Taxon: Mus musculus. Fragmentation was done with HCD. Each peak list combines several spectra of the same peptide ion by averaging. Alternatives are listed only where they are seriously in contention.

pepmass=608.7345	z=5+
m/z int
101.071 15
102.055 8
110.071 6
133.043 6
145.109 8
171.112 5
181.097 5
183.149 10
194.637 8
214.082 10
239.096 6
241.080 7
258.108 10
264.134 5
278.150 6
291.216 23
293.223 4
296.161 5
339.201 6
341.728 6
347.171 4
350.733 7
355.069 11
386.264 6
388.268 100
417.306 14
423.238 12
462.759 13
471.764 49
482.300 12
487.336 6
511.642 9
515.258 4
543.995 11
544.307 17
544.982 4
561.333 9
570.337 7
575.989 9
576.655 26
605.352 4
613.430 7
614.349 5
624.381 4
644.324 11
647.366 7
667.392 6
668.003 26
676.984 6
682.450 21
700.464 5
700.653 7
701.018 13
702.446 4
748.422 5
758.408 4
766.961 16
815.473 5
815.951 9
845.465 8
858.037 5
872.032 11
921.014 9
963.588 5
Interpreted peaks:
* 291.216 = y1 +K[+144.1021]
* 388.268 = y2 +P
* 194.637 = y2++
* 487.336 = y3 +V
* 647.366 = y4 +C[+57.0215]
* 748.422 = y5 +T
* 845.465 = y6 +P
* 423.238 = y6++
* 471.764 = y7++ +P
* 417.306 = b1 +[+144.1021]-K[+144.1021]
* 613.430 = b3 +PV
* 700.464 = b4 +S
* 350.733 = b4++
* 815.951 = b11++
* 544.307 = b11+++
* 576.655 = b12+++ +P
* 921.014 = b13++ +I
* 614.349 = b13+++
* 462.759 = y7-H2O++
* 682.450 = b4-H2O
* 341.728 = b4-H2O++
* 963.588 = b7-H3PO4
* 482.300 = b7-H3PO4++
* 702.446 = b10-H3PO4++
* 766.961 = b11-H3PO4++
* 872.032 = b13-H3PO4++
* 258.108 = internal QE
* 278.150 = internal PPT-H2O
* 296.161 = internal PPT
* 339.201 = internal PIQ
* 570.337 = internal PK[+144.1021]AE
* 667.392 = internal PK[+144.1021]AEP
* 101.071 = imm Q
* 102.055 = imm E
* 133.043 = imm C(cam)
* 145.109 = tag ion
Top candidate: [+144.1021]-K[+144.1021]PVSPPS[+79.9663]PK[+144.1021]AEPIQEPPTC[+57.0215]VPK[+144.1021]
Probability correct: 80%
Other contenders: [+144.1021]-K[+144.1021]PVS[+79.9663]PPSPK[+144.1021]AEPIQEPPTC[+57.0215]VPK[+144.1021], probability 20%
Organism: Mus musculus